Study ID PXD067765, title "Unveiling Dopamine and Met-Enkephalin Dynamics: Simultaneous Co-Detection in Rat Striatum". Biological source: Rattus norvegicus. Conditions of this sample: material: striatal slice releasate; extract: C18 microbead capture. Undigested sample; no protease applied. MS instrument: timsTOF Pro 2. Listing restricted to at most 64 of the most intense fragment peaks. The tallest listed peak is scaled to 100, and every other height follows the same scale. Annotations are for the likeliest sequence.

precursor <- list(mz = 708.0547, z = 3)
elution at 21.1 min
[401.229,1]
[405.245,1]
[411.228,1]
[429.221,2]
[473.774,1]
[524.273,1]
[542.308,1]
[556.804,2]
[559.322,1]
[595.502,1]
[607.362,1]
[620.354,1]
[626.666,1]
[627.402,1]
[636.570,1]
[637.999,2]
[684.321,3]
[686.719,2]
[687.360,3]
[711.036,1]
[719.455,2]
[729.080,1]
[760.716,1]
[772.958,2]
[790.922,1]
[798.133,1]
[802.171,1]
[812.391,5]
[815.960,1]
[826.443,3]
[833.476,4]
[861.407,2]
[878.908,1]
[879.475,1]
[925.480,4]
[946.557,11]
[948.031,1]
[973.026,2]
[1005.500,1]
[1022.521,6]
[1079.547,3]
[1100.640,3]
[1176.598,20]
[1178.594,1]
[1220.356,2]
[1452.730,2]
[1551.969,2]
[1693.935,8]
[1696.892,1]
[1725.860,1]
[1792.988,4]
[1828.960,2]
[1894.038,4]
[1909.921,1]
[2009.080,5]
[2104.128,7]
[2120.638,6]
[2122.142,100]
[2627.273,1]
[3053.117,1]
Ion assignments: {"684.321": "y5", "812.391": "y6", "925.480": "y7", "1022.521": "y8", "1079.547": "y9", "1176.598": "y10", "1452.730": "y12", "790.922": "y13^2", "1693.935": "y14", "1792.988": "y15", "1894.038": "y16", "2009.080": "y17", "429.221": "b4", "542.308": "b5", "833.476": "b7", "946.557": "b8", "473.774": "b8^2", "1100.640": "b10", "405.245": "y3-NH3", "1005.500": "y8-NH3", "411.228": "b4-H2O", "686.719": "parent-CH4SO^3", "2122.142": "parent"}
Sequence: LDTVIKYLPGPLQDM[Oxidation]FKK - tentative or LDTVLKYLPGPLQDM[Oxidation]FKK - tentative
These differ only by I and L, which have the same mass.